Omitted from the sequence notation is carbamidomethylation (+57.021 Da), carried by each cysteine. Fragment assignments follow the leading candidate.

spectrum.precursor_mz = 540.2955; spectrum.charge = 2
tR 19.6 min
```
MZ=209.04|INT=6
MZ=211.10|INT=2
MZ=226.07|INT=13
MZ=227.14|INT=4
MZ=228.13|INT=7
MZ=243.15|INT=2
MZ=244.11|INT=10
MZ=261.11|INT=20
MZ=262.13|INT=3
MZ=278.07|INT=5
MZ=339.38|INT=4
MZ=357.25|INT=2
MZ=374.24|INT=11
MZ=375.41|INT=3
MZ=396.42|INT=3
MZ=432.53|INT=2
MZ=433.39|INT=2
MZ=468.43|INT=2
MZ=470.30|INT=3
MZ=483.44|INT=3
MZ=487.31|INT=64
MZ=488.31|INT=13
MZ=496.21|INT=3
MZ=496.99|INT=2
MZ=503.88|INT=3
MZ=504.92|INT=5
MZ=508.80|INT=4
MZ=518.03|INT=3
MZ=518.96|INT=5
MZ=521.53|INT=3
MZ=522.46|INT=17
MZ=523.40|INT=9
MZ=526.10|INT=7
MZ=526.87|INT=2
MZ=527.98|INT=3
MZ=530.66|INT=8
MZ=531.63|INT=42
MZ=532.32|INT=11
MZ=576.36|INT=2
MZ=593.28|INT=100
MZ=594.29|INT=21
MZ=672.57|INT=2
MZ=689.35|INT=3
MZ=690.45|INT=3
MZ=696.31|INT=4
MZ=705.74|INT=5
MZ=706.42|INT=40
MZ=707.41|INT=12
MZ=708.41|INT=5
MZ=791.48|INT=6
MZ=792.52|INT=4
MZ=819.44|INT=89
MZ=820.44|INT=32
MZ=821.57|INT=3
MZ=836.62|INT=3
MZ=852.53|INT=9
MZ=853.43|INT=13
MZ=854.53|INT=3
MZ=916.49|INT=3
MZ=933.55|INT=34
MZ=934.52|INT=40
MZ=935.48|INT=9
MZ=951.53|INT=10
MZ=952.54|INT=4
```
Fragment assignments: 261.11 y2 +NK, 374.24 y3 +L, 487.31 y4 +I, 852.53 y7 +YSD, 228.13 b2 +AR, 593.28 b5 +YSD, 706.42 b6 +I, 819.44 b7 +L, 933.55 b8 +N, 243.15 y2-H2O, 357.25 y3-NH3, 470.30 y4-NH3, 211.10 b2-NH3, 916.49 b8-NH3, 791.48 a7, 244.11 y2-NH3 or y4 2+, 531.63 parent-H2O 2+, 375.41 y3 M+1, 488.31 y4 M+1, 594.29 b5 M+1, 707.41 b6 M+1, 820.44 b7 M+1
Call: ARYSDILNK (confidence 99%)
Modified residues: none | Elemental formula: C47H78N14O15 | From protein: Putative antitoxin YutD (yutD, O32127) | Taxon: Bacillus subtilis | Order not shown by the fragments: A1-R2, Y3-D5

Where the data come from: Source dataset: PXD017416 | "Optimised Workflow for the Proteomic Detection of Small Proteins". Sample: Bacillus subtilis subsp. subtilis str. 168. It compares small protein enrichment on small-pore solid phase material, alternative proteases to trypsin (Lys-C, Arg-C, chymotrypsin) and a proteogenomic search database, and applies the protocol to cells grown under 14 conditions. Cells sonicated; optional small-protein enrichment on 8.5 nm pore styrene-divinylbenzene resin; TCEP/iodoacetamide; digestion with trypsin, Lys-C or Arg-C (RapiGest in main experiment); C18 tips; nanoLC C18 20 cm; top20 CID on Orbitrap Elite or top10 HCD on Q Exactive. Recorded for this sample: strain: 168 trp+; material: cells (intracellular proteins); extract: Lys-C digest; method: LTQ Orbitrap Elite, CID. Protein cleavage by trypsin. Fragmentation | CID. Fragments were measured at unit resolution, so match them within 0.5 m/z.